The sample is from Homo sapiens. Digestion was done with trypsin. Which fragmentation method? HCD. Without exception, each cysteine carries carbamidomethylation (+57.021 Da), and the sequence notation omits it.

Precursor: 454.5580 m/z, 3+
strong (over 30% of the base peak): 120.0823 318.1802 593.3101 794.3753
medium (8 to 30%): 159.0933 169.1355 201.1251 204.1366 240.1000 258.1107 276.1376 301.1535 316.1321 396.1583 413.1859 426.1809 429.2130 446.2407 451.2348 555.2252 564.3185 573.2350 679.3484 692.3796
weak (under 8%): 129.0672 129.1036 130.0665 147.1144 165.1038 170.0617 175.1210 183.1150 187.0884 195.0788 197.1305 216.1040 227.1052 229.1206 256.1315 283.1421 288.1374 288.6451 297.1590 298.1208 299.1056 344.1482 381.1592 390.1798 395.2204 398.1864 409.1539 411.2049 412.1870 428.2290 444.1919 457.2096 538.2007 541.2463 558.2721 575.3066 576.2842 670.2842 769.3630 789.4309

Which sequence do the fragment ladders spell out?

The neutral mass calculated from the precursor m/z 454.5580 and charge 3+ is 1360.652 Da.

Starting from water plus a proton (19.018), the y series reads from the C-terminus:
y1 147.1144: +128.0966 = K
y2 204.1366: +57.0222 = G
y3 318.1802: +114.0436 = N
y4 446.2407: +128.0605 = Q
y5 593.3101: +147.0694 = F
y6 692.3796: +99.0695 = V
y7 789.4309: +97.0513 = P
The whole peptide (MH+) lies 572.23 above the last y ion, matching a gap that this step does not resolve

b ions, from the N-terminus, starting at a proton (1.007):
b2 258.1107: +257.1034 = a gap that may be A + W, or E + Q (this step gives no order)
b3 444.1919: +186.0812 = W
b4 573.2350: +129.0431 = E
b5 670.2842: +97.0492 = P
b6 769.3630: +99.0788 = V

From these steps alone: <gap 257.1034>WEPVFQNGK.

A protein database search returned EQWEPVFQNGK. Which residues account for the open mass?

257.1034 Da is EQ, whose residues add up to 257.101.
Peptide mass: 1360.641 Da (calculated).

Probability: 0.99
Labelled peaks:
  147.1144 y1
  204.1366 y2
  318.1802 y3
  446.2407 y4
  593.3101 y5
  297.1590 y5^2
  692.3796 y6
  789.4309 y7
  395.2204 y7^2
  258.1107 b2
  444.1919 b3
  573.2350 b4
  670.2842 b5
  769.3630 b6
  129.1036 y1-H2O
  301.1535 y3-NH3
  428.2290 y4-H2O
  429.2130 y4-NH3
  576.2842 y5-NH3
  288.6451 y5-NH3^2
  240.1000 b2-H2O
  426.1809 b3-H2O
  555.2252 b4-H2O
  169.1355 PV-CO internal
  197.1305 PV internal
  227.1052 EP internal
  276.1376 FQ internal
  288.1374 WE-CO internal
  298.1208 WE-H2O internal
  316.1321 WE internal
  390.1798 FQN internal
  413.1859 WEP internal
  541.2463 QWEP internal
  120.0823 F immonium
  159.0933 W immonium